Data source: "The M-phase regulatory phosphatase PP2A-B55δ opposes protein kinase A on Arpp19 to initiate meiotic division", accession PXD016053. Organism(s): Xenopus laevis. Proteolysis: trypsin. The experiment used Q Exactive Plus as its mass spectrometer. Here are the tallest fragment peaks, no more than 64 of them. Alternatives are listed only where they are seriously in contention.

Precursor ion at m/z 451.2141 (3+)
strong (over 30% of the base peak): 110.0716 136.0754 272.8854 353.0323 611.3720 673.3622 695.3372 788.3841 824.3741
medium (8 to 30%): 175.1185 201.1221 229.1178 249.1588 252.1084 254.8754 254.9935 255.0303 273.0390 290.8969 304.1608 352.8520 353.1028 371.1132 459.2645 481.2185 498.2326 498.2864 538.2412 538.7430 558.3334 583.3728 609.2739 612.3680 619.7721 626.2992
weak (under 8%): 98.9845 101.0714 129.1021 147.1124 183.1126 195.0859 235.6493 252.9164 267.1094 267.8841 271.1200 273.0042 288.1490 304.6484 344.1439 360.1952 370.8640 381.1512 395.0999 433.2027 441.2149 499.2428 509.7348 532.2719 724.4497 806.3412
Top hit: LYGGHEYVEER (0.99)
PTMs: none; Elemental formula: C60H86N16O20; Error: +0.0 ppm; Observed mass: 1350.620 Da; Residues whose order the peaks leave open: none
Matched peaks: Imm-Y (136.08) | Imm-H (110.07) | y5 (695.34) | y6 (824.37) | y1 (175.12) | y2 (304.16) | y7^2+ (481.22) | a2 (249.16) | int GGH (252.11) | y9^2+ iso1 (538.74) | y10^2+ (619.77) | y9^2+ (538.24) | y8^2+ (509.73) | y4 (532.27) | int GGHE (381.15) | y3 (433.20)
Likely co-fragmented peptide: MRPILLQGHER [z=3] - b2 (288.15) | b4 (498.29) | b5 (611.37) | y5 (626.30) | b6 (724.45)